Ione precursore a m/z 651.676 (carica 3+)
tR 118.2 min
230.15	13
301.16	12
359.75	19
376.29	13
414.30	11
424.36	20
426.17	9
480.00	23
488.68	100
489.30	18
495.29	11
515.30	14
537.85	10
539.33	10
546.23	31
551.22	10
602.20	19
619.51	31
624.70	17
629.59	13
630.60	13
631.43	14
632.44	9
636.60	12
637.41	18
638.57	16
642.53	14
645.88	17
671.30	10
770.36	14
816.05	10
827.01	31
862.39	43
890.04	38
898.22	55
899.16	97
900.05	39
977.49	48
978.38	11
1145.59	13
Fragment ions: b1 301.16; y3^2 359.75; b2 414.30; y4^2 424.36; b7^2 489.30; b3 515.30; y6^2 546.23; y10^2 770.36; y11^2 827.01; b6 862.39; b11^2 890.04; b7 977.49; b7 isotope 978.38
Best candidate: [+229.1629]-AITMSEDEEWK[+229.1629]R
Estimated confidence: 99%
Close rivals: none
Mods: a TMT 6/10/11-plex tag on the N-terminus and a TMT 6/10/11-plex tag on K11 | Molecular formula: C79[13C]8H139N19[15N]2O27S | Intensity explained: 34% | Bonds covered: 8 of 11 | Protein match: Cytochrome P450 3A18 (Cyp3a18, Q64581) | Residues: 117-128 | Protein's organism: Rattus norvegicus | Order not fixed by the main ion series: M4-E6, W10-K11

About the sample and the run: The sample was sourced from Rattus norvegicus. Recorded for this sample: strain: Han Wistar (RjHan:WI); time: 12 weeks on diet; diet: CDAA and CSAA animals mixed in one TMT plex. Digested with trypsin. Recorded with CID fragmentation (instrument: Orbitrap Fusion Lumos). Low-resolution MS/MS; allow 0.5 m/z on fragment masses.